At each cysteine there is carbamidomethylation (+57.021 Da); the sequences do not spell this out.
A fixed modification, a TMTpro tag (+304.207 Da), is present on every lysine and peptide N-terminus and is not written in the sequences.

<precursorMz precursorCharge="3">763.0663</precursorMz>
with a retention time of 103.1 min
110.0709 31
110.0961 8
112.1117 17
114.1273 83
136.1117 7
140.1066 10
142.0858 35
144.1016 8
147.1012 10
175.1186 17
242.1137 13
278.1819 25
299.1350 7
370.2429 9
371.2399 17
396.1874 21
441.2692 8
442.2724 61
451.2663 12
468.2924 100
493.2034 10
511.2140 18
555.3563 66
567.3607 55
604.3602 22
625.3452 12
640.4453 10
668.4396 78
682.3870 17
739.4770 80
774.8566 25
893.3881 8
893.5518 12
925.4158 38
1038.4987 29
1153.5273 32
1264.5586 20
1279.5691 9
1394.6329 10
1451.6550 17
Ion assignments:
739.4770 → b4
668.4396 → b3
555.3563 → b2
442.2724 → b1
110.0709 → imm. H
278.1819 → b2 2+
175.1186 → y1
640.4453 → a3
370.2429 → b4 2+
299.1350 → internal PSN
Candidate peptides: {"HILACAPSNSGADLLCQR": "30%", "anything else": "70%"}

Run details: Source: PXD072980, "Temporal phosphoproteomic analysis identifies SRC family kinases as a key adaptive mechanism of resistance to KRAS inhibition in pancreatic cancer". Species of origin: Homo sapiens. The sample: strain: SW1990; material: pancreatic cancer cells. Protein digestion was performed with trypsin. Instrument used: Orbitrap Exploris 480. Fragmentation used: HCD.